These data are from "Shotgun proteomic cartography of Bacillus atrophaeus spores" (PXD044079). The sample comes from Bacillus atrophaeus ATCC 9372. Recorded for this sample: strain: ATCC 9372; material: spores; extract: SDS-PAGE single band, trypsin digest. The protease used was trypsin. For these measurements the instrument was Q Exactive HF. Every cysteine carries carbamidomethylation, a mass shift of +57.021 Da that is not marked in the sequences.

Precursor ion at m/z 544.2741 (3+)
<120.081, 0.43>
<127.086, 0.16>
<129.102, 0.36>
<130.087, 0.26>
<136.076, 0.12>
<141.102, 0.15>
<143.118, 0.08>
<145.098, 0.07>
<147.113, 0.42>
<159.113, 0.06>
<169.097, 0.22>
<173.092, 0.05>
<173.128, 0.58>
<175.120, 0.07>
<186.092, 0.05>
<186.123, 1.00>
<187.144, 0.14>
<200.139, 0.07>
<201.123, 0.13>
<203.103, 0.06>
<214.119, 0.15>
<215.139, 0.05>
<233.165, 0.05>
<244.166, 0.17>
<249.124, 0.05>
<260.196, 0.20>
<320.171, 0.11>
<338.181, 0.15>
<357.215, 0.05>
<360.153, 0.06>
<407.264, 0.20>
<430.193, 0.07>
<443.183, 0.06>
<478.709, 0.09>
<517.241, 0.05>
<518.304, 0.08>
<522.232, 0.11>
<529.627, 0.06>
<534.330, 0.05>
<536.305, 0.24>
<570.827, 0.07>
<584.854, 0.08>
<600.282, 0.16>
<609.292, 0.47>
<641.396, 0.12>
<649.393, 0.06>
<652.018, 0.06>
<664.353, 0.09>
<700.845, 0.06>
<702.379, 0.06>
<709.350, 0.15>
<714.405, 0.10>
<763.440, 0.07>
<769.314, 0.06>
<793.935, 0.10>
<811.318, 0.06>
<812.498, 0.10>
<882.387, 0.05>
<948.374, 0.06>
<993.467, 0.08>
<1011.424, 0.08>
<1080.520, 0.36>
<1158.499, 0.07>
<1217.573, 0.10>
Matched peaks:
* 147.113 = y1
* 260.196 = y2
* 407.264 = y3
* 536.305 = y4
* 649.393 = y5
* 763.440 = y6
* 1080.520 = y9
* 1217.573 = y10
* 609.292 = y10++
* 709.350 = y12++
* 214.119 = b2
* 129.102 = y1-H2O
* 130.087 = y1-NH3
* 600.282 = y10-H2O++
* 186.123 = a2
* 173.128 = internal SI-CO
* 201.123 = internal SI
* 320.171 = internal SIH-H2O
* 338.181 = internal SIH
* 120.081 = imm F
Interpretation: NVSIHSDDNLEFLK
Reliability: 99%
Molecular formula: C71H111N19O25 | Calculated monoisotopic mass: 1629.7999 Da | Order not shown by the fragments: N1-V2, S3-I4, S6-D8